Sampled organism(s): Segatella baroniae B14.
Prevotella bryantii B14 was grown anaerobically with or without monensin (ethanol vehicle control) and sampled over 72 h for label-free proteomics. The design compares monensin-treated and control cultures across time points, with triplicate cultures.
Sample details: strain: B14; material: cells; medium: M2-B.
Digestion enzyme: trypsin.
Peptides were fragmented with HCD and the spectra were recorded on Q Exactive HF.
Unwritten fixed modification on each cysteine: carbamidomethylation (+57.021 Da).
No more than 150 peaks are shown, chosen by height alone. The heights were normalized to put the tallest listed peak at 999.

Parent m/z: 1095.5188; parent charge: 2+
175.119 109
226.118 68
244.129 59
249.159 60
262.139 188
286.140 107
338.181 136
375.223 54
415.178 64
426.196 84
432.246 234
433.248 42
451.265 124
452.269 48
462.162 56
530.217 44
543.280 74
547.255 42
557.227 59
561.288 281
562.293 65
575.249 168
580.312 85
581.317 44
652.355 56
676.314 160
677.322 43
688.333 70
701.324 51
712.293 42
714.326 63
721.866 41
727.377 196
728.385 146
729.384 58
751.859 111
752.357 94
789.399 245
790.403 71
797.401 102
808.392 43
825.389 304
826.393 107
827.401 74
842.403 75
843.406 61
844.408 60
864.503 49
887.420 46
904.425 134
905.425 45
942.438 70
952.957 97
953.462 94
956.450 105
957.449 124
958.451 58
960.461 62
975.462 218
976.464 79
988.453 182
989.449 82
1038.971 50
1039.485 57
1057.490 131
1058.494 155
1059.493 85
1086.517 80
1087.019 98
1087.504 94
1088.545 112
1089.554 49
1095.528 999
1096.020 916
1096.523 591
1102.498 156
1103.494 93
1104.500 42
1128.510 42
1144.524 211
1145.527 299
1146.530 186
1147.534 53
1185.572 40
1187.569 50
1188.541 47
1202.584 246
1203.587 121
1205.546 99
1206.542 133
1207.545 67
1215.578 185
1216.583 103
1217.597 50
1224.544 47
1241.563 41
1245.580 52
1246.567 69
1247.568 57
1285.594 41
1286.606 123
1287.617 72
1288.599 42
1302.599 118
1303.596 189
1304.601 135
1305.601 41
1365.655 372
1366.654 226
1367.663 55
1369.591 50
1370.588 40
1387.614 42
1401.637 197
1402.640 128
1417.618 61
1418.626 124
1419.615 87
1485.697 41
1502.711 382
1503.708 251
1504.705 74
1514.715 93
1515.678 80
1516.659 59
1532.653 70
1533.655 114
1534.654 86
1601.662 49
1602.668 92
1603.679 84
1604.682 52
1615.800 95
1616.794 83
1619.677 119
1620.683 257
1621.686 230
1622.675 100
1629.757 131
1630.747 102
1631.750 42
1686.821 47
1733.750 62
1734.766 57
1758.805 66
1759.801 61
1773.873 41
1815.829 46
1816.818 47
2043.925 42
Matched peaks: y2 at 262.139, y3 at 375.223, y4 at 432.246, y5 at 561.288, y6 at 676.314, y7 at 789.399, y8 at 904.425, y9 at 975.462, y10 at 1088.545, y11 at 1202.584, y12 at 1365.655, y13 at 1502.711, y13(2+) at 751.859, y14 at 1615.800, y14(2+) at 808.392, y15 at 1686.821, y16 at 1773.873, y17(2+) at 952.957, y19(2+) at 1038.971, b3 at 286.140, b6 at 575.249, b7 at 688.333, b8 at 825.389, b9 at 988.453, b10 at 1102.498, b11 at 1215.578, b12 at 1286.606, b13 at 1401.637, b13(2+) at 701.324, b14 at 1514.715, b15 at 1629.757, b16 at 1758.805, b17 at 1815.829, b19 at 2043.925, y2-18 at 244.129, y5-18 at 543.280, y9-18 at 957.449, y11-17 at 1185.572, y13-17 at 1485.697, b18-17(2+) at 956.450, a6 at 547.255, a8 at 797.401, a9 at 960.461, p-18(2+) at 1086.517, p(2+) at 1095.528, y4 13C at 433.248, y5 13C at 562.293, y6 13C at 677.322, y13(2+) 13C at 752.357, y7 13C at 790.403, b8 13C at 826.393, b8 13C2 at 827.401, y8 13C at 905.425, y17(2+) 13C at 953.462, y9-18 13C at 958.451, y9 13C at 976.464, b9 13C at 989.449, p-18(2+) 13C at 1087.019, y10 13C at 1089.554, b10 13C at 1103.494, b10 13C2 at 1104.500, y11 13C at 1203.587, b11 13C at 1216.583, b11 13C2 at 1217.597, b12 13C at 1287.617, y12 13C at 1366.654, y12 13C2 at 1367.663, b13 13C at 1402.640, y13 13C at 1503.708, y13 13C2 at 1504.705, y14 13C at 1616.794, b15 13C at 1630.747, b15 13C2 at 1631.750, b16 13C at 1759.801, b17 13C at 1816.818
Best candidate: IGDMSALHYNIADLDEGLDK - 0.99
Mods: none
Monoisotopic mass: 2189.0310 Da
Mass error: -3.7 ppm
Share of listed intensity explained: 54%
Cleavages seen: 18 of 19
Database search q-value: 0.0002
Protein: Beta-galactosidase (PBR_1723, D8DW02)
Organism: Segatella baroniae
Residues the ladder does not order: G2-D3